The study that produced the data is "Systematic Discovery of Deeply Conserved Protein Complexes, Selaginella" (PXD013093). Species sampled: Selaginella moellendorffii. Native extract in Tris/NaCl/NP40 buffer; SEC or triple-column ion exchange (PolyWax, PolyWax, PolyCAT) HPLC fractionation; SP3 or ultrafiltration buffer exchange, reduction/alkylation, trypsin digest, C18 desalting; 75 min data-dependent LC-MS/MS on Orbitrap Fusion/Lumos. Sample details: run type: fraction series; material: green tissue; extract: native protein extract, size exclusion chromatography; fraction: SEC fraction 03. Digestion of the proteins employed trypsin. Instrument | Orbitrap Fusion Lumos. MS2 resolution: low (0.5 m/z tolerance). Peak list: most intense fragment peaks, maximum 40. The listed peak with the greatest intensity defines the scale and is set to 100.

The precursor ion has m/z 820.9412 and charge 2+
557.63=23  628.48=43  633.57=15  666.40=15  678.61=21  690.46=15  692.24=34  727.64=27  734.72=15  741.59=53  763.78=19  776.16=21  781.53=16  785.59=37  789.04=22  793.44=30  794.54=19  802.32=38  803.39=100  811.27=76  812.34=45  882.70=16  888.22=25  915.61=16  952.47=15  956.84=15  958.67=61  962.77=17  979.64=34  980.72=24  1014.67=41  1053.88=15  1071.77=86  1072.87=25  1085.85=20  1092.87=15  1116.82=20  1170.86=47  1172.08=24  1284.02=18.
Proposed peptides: {"EEVIVDNTGPELVVK": "highly likely, 90%"}
Formula: C72H121N17O26
Monoisotopic mass: 1639.8669 Da
Precursor mass error: +0.6 ppm
Intensity explained: 25%
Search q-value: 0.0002
Observed mass: 1639.868 Da
What each peak is: 692.24 -> y13 2+; 741.59 -> y7; 781.53 -> b7-H2O; 882.70 -> b8-H2O; 956.84 -> y9; 1071.77 -> y10; 1072.87 -> y10 isotope; 1170.86 -> y11; 1284.02 -> y12